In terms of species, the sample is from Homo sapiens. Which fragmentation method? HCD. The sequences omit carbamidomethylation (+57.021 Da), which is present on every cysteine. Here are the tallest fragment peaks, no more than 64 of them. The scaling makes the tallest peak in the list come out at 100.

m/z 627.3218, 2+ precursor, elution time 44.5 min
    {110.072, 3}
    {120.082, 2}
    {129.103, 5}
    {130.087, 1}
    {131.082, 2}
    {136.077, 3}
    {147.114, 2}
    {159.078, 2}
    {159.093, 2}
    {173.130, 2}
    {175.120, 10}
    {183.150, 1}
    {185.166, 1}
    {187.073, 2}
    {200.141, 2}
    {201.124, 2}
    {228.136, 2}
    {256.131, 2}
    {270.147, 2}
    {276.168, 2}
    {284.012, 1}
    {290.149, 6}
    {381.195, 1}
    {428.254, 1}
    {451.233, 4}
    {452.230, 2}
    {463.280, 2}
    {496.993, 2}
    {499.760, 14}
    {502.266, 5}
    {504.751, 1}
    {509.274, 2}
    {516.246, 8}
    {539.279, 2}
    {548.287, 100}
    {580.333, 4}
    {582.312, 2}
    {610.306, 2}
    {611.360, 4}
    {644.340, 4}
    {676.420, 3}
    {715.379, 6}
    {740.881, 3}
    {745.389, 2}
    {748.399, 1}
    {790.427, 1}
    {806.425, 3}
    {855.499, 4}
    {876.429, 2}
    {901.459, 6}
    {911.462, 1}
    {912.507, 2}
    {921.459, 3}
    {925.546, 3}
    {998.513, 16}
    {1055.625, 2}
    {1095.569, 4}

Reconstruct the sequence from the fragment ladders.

In neutral form, the 2+ precursor at m/z 627.3218 has a mass of 1252.629 Da.

The y-ion series, read from the C-terminus, with a start of 19.018 (water plus a proton):
y1 175.120: +156.102 = R
y2 290.149: +115.029 = D
y4 516.246: +226.097 = possibly E + P (order not shown)
y5 644.340: +128.094 = K
y6 715.379: +71.039 = A
y7 901.459: +186.080 = W
y8 998.513: +97.054 = P
y9 1095.569: +97.056 = P
MH+ exceeds the last y ion by 158.07, corresponding to possibly A + S, or G + T (order not shown)

Series: b; read from: N-terminus; start: a proton (1.007):
b2 159.078: +158.071 = possibly A + S, or G + T (order not shown)
b3 256.131: +97.053 = P
b 610.306: +354.175 = residues not identified by this step

So far the sequence reads (158.071 Da)PPWAK(226.097 Da)DR, with masses in place of the unread parts.

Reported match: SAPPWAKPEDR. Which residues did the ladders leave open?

- SA: calculated 158.069, observed 158.071
- PE: calculated 226.095, observed 226.097
The whole peptide comes to 1252.620 Da, against 1252.629 measured.

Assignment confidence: 99%
Fragment ions: 131.082 = a2 | 159.078 = b2 | 159.093 = immonium W | 175.120 = y1 | 200.141 = internal AK | 228.136 = a3 | 256.131 = b3 | 290.149 = y2 | 381.195 = internal PPW | 451.233 = y7++ | 452.230 = internal APPW | 499.760 = y8++ | 516.246 = y4 | 539.279 = y9-H2O++ | 548.287 = y9++ | 580.333 = internal PPWAK | 582.312 = a6 | 610.306 = b6 | 644.340 = y5 | 715.379 = y6 | 901.459 = y7 | 998.513 = y8 | 1095.569 = y9